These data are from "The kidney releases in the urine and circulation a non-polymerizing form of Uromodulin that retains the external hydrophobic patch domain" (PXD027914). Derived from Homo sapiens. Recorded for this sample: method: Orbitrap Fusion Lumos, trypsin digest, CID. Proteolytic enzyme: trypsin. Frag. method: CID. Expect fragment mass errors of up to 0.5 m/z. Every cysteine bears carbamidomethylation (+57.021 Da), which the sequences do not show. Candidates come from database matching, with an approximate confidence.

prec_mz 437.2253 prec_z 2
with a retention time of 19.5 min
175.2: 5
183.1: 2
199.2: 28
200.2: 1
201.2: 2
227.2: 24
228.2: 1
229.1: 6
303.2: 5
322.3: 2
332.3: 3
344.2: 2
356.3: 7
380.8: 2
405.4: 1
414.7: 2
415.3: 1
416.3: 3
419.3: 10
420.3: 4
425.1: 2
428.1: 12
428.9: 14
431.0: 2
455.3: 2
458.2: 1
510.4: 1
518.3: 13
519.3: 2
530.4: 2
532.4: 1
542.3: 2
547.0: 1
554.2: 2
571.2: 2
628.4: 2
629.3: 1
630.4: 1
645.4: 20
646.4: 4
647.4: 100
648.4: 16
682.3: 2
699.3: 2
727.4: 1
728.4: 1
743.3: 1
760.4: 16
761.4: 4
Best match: IDDNLQR
Probability correct: 0.99
Monoisotopic mass: 872.4352 Da
Explained intensity: 23%
Bond coverage: 6 of 6
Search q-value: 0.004
Source protein: Desmoglein-1 (DSG1, Q02413)
Residues: 467-473
Measured neutral mass: 872.436 Da
Termini: one end was not made by the enzyme
Peak annotations:
175.2	y1
201.2	a2
229.1	b2
303.2	y2
416.3	y3
428.1	precursor-H2O(2+)
530.4	y4
645.4	y5
646.4	y5 13C
760.4	y6
761.4	y6 13C